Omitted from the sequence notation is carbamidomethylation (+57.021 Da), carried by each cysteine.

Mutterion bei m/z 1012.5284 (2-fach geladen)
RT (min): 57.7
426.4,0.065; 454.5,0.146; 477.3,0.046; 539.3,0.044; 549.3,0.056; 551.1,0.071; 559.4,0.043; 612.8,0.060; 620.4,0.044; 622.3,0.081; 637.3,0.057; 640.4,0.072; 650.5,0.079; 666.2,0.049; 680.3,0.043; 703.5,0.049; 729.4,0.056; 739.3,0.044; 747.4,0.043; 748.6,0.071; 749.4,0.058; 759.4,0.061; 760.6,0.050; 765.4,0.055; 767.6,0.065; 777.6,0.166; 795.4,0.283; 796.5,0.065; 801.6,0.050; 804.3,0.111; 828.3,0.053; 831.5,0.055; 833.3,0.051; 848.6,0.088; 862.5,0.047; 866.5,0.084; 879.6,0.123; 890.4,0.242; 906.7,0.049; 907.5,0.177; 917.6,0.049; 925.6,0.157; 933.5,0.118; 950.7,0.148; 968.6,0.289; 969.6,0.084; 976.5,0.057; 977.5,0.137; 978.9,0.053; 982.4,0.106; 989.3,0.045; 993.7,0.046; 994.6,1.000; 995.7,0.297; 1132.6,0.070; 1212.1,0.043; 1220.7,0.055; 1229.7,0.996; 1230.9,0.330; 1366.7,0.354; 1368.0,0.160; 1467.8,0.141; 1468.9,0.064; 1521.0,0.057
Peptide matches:
1) SASPTLTHPSQLTAQELSR	99%
Formula: C85H142N26O31
Calculated monoisotopic mass: 2023.0334 Da
Explained intensity: 37%
Source protein: Uncharacterized protein (MXAN_5685, Q1D0K0)
Location: 212-230
Organism: Myxococcus xanthus
Residues whose order the peaks leave open: S1-A2, P4-L6, S10-Q11, A14-S18
Peak assignments:
* 539.3 = b6-H2O
* 640.4 = b7-H2O
* 703.5 = y6
* 767.6 = a8
* 795.4 = b8
* 796.5 = b8 isotope
* 804.3 = y7
* 890.4 = y16²⁺
* 917.6 = y8
* 925.6 = b18²⁺
* 933.5 = y17²⁺
* 1132.6 = y10
* 1220.7 = b12
* 1229.7 = y11
* 1366.7 = y12
* 1467.8 = y13
* 1468.9 = y13 isotope

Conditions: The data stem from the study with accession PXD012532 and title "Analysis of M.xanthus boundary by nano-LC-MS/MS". The sample derives from Myxococcus xanthus DK 1622. Colony cells at interaction zone scraped from CTT agar, sonicated in PBS, reduced/alkylated, filter desalted, trypsin in-solution digest, ZipTip C18; nano-LC C18 (Reprosil) 120 min gradient, LTQ Orbitrap Velos Pro, DDA top10 CID. Sample details: strain: DK1622; material: colony cells from interaction zone; medium: CTT agar (1.5%); pairing: wild type with wild type (non-boundary); genotype: wild type. Enzyme used for proteolysis: trypsin. Spectra were recorded on LTQ Orbitrap Velos using CID fragmentation. Fragment m/z values are accurate only to about 0.5.